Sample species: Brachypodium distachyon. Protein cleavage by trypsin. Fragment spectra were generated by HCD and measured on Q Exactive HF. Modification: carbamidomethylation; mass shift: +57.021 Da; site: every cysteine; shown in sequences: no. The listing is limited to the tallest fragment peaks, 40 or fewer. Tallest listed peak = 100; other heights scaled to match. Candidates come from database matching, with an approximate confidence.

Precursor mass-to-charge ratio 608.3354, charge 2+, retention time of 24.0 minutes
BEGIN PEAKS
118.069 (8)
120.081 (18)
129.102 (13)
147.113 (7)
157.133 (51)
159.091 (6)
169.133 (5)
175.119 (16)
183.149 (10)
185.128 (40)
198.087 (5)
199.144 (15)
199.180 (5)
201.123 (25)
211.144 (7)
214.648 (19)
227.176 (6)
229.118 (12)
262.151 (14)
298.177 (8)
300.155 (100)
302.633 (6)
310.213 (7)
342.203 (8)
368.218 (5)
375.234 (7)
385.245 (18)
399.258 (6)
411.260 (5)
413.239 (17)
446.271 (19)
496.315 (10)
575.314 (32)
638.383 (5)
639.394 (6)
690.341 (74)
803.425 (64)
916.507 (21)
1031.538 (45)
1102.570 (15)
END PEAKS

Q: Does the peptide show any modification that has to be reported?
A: No, nothing to report.

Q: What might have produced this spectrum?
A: LADLLDEAISR
How sure: 99%
Not ruled out: none

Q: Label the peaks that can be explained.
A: {"157.13": "a2", "175.12": "y1", "185.13": "b2", "199.18": "int. LL-28", "201.12": "int. IS", "227.18": "int. LL", "229.12": "int. DL", "262.15": "y2", "300.16": "b3", "342.20": "int. DLL", "375.23": "y3", "385.25": "a4", "413.24": "b4", "446.27": "y4", "575.31": "y5", "690.34": "y6", "803.43": "y7", "916.51": "y8", "1031.54": "y9", "1102.57": "y10"}

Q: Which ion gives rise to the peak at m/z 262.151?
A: m/z 262.151 = y2; the last 2 residues (SR), charge 1+.

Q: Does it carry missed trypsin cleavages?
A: Zero missed sites.

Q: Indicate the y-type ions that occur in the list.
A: y1, y2, y3, y4, y5, y6, y7, y8, y9 and y10.

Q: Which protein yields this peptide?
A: arginine--tRNA ligase (LOC100829801, A0A0Q3G7M1), residues 415 to 425.